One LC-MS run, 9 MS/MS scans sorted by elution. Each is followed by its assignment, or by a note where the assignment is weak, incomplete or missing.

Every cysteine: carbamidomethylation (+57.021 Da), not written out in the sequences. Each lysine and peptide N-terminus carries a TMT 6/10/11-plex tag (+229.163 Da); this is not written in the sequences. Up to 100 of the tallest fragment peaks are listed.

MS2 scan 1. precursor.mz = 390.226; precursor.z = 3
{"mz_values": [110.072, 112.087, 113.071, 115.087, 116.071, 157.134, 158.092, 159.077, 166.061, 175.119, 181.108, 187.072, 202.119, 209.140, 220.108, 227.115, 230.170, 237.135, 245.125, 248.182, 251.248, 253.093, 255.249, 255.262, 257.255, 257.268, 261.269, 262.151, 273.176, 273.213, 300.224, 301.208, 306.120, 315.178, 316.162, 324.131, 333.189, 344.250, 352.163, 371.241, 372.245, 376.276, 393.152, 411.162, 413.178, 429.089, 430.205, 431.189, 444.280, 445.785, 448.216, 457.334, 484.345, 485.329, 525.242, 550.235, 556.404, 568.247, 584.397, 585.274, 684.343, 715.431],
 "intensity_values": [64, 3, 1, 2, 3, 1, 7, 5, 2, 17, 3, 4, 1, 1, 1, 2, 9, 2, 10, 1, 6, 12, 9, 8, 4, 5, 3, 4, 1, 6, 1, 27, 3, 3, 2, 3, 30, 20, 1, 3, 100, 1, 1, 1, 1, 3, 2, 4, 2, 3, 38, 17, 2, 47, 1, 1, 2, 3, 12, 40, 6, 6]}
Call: AAIVHDASR
Probability: 99%
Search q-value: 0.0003
Fragment ions: [(372.245, "b2"), (110.072, "imm(H)"), (485.329, "b3"), (585.274, "y5"), (448.216, "y4"), (333.189, "y3"), (301.208, "b1"), (344.250, "a2"), (175.119, "y1"), (457.334, "a3"), (253.093, "internal HD"), (584.397, "b4"), (245.125, "y2-NH3"), (230.170, "cleaved tag"), (158.092, "y1-NH3"), (273.213, "a1"), (684.343, "y6"), (159.077, "internal AS"), (262.151, "y2"), (431.189, "y4-NH3"), (187.072, "internal DA"), (324.131, "internal HDA"), (568.247, "y5-NH3"), (315.178, "y3-H2O"), (112.087, "imm(R-NH3)"), (556.404, "a4"), (316.162, "y3-NH3"), (430.205, "y4-H2O"), (237.135, "internal VH"), (352.163, "internal VHD"), (411.162, "internal HDAS"), (209.140, "internal VH-CO")]

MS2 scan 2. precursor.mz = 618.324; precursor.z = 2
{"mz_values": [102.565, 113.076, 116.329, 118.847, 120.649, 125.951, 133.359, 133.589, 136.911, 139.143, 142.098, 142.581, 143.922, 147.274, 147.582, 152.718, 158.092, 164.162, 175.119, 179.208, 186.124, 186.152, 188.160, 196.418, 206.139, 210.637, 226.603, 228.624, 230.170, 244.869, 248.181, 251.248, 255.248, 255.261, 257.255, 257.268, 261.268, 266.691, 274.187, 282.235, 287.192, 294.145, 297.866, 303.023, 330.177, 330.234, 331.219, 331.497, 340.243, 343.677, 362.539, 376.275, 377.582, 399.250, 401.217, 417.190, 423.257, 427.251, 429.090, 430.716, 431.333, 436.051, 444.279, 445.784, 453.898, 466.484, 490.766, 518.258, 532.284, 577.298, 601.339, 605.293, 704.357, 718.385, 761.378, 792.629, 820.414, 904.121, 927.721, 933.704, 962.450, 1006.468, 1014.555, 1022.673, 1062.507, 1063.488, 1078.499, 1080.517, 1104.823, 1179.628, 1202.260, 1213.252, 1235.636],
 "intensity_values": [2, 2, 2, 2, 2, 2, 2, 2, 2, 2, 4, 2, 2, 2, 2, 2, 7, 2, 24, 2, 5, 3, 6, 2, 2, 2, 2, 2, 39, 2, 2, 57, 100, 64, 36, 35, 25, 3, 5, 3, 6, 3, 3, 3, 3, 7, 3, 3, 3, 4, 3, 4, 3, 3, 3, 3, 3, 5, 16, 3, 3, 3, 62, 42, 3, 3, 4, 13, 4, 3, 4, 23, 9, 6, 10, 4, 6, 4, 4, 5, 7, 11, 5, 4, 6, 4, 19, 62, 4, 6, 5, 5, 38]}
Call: GACSVGSNVR
Probability: 90%
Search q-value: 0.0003
Fragment ions: [(230.170, "cleaved tag"), (1235.636, "precursor"), (175.119, "y1"), (605.293, "b4"), (518.258, "b3"), (761.378, "b6"), (704.357, "b5"), (962.450, "b8"), (158.092, "y1-NH3"), (330.234, "a2"), (287.192, "b1"), (718.385, "y7"), (274.187, "y2"), (532.284, "y5"), (577.298, "a4")]

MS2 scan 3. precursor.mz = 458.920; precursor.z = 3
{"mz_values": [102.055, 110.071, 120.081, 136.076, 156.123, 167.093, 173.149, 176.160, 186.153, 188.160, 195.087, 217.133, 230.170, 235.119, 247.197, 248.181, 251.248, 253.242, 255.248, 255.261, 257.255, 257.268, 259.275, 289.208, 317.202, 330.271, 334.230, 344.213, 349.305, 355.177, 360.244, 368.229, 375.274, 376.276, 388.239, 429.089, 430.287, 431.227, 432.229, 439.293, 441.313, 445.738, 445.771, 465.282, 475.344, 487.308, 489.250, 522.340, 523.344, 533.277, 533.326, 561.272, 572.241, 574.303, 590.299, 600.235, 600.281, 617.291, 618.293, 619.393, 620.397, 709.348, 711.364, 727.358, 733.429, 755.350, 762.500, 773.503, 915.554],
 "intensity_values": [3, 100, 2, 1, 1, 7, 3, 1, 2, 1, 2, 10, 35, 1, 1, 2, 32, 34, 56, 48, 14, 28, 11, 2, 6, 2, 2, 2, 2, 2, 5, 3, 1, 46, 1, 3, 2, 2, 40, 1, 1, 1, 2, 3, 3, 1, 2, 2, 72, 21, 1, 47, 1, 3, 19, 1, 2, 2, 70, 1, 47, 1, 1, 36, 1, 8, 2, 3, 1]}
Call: SDEGHPFK
Probability: 99%
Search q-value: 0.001
Fragment ions: [(110.071, "imm(H)"), (523.344, "y2"), (618.293, "b4"), (620.397, "y3"), (561.272, "b3"), (376.276, "y1"), (432.229, "b2"), (727.358, "a5"), (230.170, "cleaved tag"), (533.277, "a3"), (590.299, "a4"), (755.350, "b5"), (167.093, "internal GH-CO"), (317.202, "b1"), (102.055, "imm(E)"), (289.208, "a1"), (195.087, "internal GH"), (120.081, "imm(F)"), (600.281, "b4-H2O"), (235.119, "internal HP")]

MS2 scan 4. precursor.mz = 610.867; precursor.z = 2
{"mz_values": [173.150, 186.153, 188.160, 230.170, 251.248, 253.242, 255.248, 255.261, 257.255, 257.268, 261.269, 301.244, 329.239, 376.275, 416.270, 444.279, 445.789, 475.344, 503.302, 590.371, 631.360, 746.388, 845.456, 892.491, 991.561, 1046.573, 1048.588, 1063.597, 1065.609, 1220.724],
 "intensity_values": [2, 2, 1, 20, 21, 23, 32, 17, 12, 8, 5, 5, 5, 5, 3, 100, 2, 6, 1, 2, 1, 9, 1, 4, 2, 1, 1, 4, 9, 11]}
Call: VSSQDVK
Probability: 90%
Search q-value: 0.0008
Fragment ions: [(230.170, "cleaved tag"), (1220.724, "precursor"), (746.388, "b5"), (475.344, "y2"), (301.244, "a1"), (376.275, "y1"), (329.239, "b1"), (892.491, "y6"), (416.270, "b2"), (590.371, "y3"), (845.456, "b6"), (503.302, "b3"), (631.360, "b4")]

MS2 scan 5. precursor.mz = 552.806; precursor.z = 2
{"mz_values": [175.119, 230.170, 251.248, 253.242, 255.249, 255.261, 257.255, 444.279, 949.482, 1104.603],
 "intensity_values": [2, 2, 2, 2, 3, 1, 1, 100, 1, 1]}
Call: LQMEAQR
Probability: 60%
Alternative assignments: something else [40%]
Fragment ions: [(230.170, "cleaved tag"), (175.119, "y1"), (1104.603, "precursor")]

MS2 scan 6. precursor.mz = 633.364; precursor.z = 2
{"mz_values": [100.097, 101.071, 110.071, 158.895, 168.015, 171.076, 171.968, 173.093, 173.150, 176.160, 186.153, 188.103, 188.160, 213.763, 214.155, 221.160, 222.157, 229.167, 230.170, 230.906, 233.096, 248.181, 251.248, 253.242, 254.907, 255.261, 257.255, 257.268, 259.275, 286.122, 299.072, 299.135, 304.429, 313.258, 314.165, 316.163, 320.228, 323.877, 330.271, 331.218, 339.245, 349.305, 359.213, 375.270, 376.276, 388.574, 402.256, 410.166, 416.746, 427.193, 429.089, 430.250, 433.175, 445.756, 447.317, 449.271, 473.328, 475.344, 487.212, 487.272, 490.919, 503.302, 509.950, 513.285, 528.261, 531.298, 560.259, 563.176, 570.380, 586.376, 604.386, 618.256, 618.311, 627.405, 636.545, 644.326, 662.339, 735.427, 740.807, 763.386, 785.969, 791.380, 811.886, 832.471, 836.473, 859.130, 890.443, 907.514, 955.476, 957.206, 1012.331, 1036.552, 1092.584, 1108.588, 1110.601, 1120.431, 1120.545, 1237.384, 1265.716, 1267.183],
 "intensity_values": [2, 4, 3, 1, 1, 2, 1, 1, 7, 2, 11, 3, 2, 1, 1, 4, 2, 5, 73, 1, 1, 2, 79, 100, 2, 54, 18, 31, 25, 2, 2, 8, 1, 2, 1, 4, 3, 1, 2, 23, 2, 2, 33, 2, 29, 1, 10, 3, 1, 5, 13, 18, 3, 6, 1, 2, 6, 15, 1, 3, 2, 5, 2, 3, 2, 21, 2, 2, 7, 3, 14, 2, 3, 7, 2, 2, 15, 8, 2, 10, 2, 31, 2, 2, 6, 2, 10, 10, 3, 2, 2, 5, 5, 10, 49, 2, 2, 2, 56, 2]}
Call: EATMEVK
Probability: 99%
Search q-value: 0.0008
Fragment ions: [(230.170, "cleaved tag"), (1265.716, "precursor"), (359.213, "b1"), (791.380, "b5"), (376.276, "y1"), (331.218, "a1"), (531.298, "b3"), (430.250, "b2"), (475.344, "y2"), (662.339, "b4"), (604.386, "y3"), (763.386, "a5"), (907.514, "y6"), (890.443, "b6"), (402.256, "a2"), (735.427, "y4"), (836.473, "y5"), (503.302, "a3"), (586.376, "y3-H2O"), (513.285, "b3-H2O"), (433.175, "internal ATME"), (644.326, "b4-H2O")]

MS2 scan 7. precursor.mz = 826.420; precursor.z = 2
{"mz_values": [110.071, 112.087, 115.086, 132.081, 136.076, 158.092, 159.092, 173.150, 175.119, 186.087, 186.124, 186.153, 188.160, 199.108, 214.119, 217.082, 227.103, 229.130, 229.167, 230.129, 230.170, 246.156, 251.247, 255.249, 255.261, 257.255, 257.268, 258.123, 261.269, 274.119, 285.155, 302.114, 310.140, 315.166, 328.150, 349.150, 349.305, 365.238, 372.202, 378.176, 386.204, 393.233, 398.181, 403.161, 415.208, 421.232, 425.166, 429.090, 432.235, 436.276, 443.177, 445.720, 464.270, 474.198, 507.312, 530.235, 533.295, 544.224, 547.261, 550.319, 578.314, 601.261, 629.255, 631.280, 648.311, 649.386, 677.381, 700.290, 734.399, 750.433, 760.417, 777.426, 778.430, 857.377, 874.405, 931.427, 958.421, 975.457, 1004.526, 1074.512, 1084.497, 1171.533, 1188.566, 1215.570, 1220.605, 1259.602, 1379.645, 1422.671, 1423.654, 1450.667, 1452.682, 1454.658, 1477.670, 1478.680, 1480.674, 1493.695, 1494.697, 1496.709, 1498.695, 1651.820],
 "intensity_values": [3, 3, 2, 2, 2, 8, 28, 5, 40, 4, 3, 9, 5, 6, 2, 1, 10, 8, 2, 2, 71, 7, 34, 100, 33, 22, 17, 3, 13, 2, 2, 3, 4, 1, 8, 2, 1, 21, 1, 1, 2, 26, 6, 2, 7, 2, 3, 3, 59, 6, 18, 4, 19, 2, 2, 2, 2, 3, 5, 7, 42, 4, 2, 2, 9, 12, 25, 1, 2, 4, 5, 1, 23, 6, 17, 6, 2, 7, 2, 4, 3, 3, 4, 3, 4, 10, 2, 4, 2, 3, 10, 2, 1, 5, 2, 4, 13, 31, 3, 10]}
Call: YANVTPETDWAR
Probability: 99%
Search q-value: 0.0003
Fragment ions: [(230.170, "cleaved tag"), (432.235, "y3"), (578.314, "b3"), (175.119, "y1"), (159.092, "imm(W)"), (393.233, "b1"), (677.381, "b4"), (778.430, "b5"), (365.238, "a1"), (464.270, "b2"), (443.177, "internal PETD"), (874.405, "y7"), (649.386, "a4"), (1651.820, "precursor"), (227.103, "internal PE"), (1259.602, "y11"), (648.311, "y5"), (158.092, "y1-NH3"), (229.130, "y2-NH3"), (328.150, "internal TPE"), (975.457, "y8"), (550.319, "a3"), (246.156, "y2"), (415.208, "y3-NH3"), (436.276, "a2"), (199.108, "internal TP"), (857.377, "y7-NH3"), (760.417, "b5-H2O"), (547.261, "y4"), (1220.605, "b9"), (1074.512, "y9"), (186.087, "internal AN"), (750.433, "a5"), (1188.566, "y10"), (310.140, "internal TPE-H2O"), (186.124, "internal NV-CO"), (258.123, "internal WA"), (302.114, "internal DW"), (1171.533, "y10-NH3"), (112.087, "imm(R-NH3)"), (136.076, "imm(Y)"), (285.155, "internal ANV"), (530.235, "y4-NH3"), (629.255, "internal PETDW"), (631.280, "y5-NH3"), (214.119, "internal NV"), (386.204, "internal ANVT"), (230.129, "internal WA-CO"), (403.161, "internal TDW"), (274.119, "internal DW-CO"), (474.198, "internal TDWA"), (958.421, "y8-NH3"), (1004.526, "b7"), (700.290, "internal PETDWA"), (315.166, "internal NVT"), (217.082, "internal TD")]

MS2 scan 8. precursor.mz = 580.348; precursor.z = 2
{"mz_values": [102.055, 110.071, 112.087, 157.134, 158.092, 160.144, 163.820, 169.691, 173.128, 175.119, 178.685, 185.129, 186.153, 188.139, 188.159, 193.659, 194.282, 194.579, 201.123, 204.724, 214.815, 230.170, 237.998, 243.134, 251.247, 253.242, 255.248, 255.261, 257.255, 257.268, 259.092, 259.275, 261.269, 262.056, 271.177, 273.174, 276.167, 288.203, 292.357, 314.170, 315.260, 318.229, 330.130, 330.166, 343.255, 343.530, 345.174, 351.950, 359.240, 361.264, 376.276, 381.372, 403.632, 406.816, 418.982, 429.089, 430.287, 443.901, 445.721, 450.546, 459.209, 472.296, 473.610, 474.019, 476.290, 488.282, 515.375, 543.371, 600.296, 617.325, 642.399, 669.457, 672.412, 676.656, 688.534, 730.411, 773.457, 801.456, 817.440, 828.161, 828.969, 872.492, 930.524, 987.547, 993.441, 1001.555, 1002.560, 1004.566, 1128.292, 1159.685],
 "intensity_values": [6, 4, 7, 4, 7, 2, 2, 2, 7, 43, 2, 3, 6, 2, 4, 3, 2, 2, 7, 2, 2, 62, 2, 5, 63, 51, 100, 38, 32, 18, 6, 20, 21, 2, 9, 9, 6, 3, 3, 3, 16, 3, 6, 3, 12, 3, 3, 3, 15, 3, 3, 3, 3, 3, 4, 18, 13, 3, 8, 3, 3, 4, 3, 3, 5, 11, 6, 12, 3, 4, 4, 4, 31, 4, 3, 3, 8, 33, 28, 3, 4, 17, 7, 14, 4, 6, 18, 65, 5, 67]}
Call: ISIEEAIR
Probability: 99%
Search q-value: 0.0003
Fragment ions: [(1159.685, "precursor"), (230.170, "cleaved tag"), (175.119, "y1"), (801.456, "b5"), (672.412, "b4"), (817.440, "y7"), (872.492, "b6"), (315.260, "a1"), (359.240, "y3"), (430.287, "b2"), (543.371, "b3"), (343.255, "b1"), (488.282, "y4"), (271.177, "y2-NH3"), (773.457, "a5"), (158.092, "y1-NH3"), (112.087, "imm(R-NH3)"), (330.130, "internal EEA"), (102.055, "imm(E)"), (515.375, "a3"), (617.325, "y5"), (600.296, "y5-NH3"), (459.209, "internal SIEE"), (288.203, "y2"), (330.166, "internal SIE"), (730.411, "y6"), (314.170, "internal EAI")]

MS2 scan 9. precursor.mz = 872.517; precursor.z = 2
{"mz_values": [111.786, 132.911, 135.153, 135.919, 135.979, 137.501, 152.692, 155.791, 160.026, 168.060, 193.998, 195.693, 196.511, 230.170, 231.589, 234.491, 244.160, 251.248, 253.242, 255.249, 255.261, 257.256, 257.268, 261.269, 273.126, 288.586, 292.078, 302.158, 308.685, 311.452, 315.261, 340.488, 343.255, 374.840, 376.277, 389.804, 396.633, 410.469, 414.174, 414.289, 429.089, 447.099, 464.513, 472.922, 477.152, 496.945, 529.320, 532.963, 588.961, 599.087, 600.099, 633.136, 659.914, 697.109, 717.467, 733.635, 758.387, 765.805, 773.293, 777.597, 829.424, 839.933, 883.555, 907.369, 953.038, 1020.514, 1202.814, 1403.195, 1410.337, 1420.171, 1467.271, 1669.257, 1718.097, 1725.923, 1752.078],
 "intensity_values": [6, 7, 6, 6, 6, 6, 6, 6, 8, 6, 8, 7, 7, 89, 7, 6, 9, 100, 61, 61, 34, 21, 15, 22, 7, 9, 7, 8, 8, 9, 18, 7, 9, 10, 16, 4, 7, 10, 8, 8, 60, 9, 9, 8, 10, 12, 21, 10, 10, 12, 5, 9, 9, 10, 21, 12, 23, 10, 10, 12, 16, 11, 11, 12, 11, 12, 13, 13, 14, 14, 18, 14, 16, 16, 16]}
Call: IADNDAVVVLEK
Probability: 90%
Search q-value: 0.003
Fragment ions: [(230.170, "cleaved tag"), (758.387, "b5"), (717.467, "y4"), (529.320, "b3"), (315.261, "a1"), (376.277, "y1"), (829.424, "b6"), (343.255, "b1"), (414.289, "b2")]

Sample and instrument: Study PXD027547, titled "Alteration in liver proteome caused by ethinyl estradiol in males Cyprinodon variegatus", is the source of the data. Organism of origin: Cyprinodon variegatus. The study asks how the synthetic estrogen ethinyl estradiol changes the liver proteome of adult male sheepshead minnow. Fish were exposed to 100 ng/L ethinyl estradiol or a DMSO solvent control for 7 days. Five pools per treatment, each of three fish, were labelled in one TMT10-plex set and split into 8 fractions. The sample: run type: fraction series; material: liver; sex: male; TMT mix: 5 ethinyl estradiol 100 ng/L pools and 5 solvent control (DMSO) pools; time: 7 days exposure. Enzymatic digestion was performed using trypsin. Measurements were performed with LTQ Orbitrap Elite as the instrument.